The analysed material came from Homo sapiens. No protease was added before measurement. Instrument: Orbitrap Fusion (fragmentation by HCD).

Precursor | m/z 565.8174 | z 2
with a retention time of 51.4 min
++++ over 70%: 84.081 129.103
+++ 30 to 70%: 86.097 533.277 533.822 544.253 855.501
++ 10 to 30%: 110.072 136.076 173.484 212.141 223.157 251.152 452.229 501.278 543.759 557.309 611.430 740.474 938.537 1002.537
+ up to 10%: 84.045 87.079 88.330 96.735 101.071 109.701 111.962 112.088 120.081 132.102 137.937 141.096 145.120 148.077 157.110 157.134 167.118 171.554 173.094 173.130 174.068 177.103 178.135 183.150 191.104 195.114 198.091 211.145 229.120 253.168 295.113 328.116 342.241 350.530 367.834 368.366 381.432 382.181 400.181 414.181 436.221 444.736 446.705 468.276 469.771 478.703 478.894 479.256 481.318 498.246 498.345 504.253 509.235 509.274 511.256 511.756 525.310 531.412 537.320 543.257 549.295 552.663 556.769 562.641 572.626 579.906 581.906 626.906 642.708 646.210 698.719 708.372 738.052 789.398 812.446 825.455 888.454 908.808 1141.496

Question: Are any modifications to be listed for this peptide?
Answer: Yes, specifically oxidation on M2.

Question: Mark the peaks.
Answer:
| m/z | ion |
|---|---|
| 84.081 | imm K-NH3 |
| 533.822 | precursor-CH4SO^2+ |
| 855.501 | y7 |
| 86.097 | imm L/I |
| 938.537 | y8-CH4SO |
| 1002.537 | y8 |
| 740.474 | y6 |
| 611.430 | y5 |
| 557.309 | precursor-NH3^2+ |
| 212.141 | b2-CH4SO |
| 498.345 | y4 |
| 132.102 | y1 |
| 84.045 | imm E-H2O |
| 342.241 | y3 |
| 789.398 | b6 |
| 481.318 | y4-NH3 |
| 112.088 | imm R-NH3 |

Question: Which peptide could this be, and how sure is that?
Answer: {"KM[+15.9949]DELRPLI": "99%"}

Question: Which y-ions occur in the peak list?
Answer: y1, y3, y4, y5, y6, y7 and y8.

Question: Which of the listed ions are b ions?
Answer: b6.

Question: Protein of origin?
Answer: Noelin (OLFM1, Q99784), residues 157 to 165.

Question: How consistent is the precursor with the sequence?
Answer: Against the calculated m/z of 565.8155, the error is +3.3 ppm.